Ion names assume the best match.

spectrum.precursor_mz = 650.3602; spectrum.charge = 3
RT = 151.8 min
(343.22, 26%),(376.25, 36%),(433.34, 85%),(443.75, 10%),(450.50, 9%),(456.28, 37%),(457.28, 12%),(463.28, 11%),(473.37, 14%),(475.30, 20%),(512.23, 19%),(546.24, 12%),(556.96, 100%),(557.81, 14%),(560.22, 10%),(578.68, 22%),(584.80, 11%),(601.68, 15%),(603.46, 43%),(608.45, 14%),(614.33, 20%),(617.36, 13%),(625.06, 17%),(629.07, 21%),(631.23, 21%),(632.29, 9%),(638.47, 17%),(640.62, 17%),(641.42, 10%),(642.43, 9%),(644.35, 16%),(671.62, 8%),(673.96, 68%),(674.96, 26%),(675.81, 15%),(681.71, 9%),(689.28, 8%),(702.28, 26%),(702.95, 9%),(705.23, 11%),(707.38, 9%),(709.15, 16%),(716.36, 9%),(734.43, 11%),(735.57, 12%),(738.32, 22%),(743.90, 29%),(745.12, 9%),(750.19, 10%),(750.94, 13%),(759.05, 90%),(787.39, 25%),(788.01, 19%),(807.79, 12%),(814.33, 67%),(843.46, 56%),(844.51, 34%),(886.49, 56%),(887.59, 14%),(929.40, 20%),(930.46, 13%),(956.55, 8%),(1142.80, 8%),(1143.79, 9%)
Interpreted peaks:
376.25 → y1
433.34 → y2
546.24 → y3
603.46 → y4
734.43 → y5
716.36 → b4
886.49 → b6
673.96 → b10++
702.28 → b11++
759.05 → b12++
608.45 → b9++ or y10-H2O++
617.36 → b3 or y10++
787.39 → b5 or b13++
887.59 → b6 iso1
Peptide: (tmt)-NC(cam)IVAVSQNMGIGK(tmt)
Confidence in the match: 99%
Not ruled out: none
Mods: a TMT 6/10/11-plex tag on the N-terminus, carbamidomethylation on C2 and a TMT 6/10/11-plex tag on K14; Formula: C77[13C]8H147N21[15N]2O24S2; Calculated monoisotopic mass: 1948.0640 Da; Explained intensity: 35%; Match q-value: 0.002; Precursor neutral mass: 1948.059 Da; Termini: one end was not made by the enzyme; Order taken from the database: N1-V4, A5-V6, S7-N9

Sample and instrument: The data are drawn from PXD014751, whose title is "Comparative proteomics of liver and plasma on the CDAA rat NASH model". Organism(s): Rattus norvegicus. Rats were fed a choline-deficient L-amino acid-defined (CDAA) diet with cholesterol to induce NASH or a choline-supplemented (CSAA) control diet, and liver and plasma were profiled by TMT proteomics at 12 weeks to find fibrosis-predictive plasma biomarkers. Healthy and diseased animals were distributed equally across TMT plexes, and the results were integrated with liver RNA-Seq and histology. Sample details: strain: Han Wistar (RjHan:WI); time: 12 weeks on diet; diet: CDAA and CSAA animals mixed in one TMT plex. The digesting enzyme was trypsin. Mass spectrometer Orbitrap Fusion Lumos, fragmentation CID. Fragment masses are of low resolution, good to about 0.5 m/z.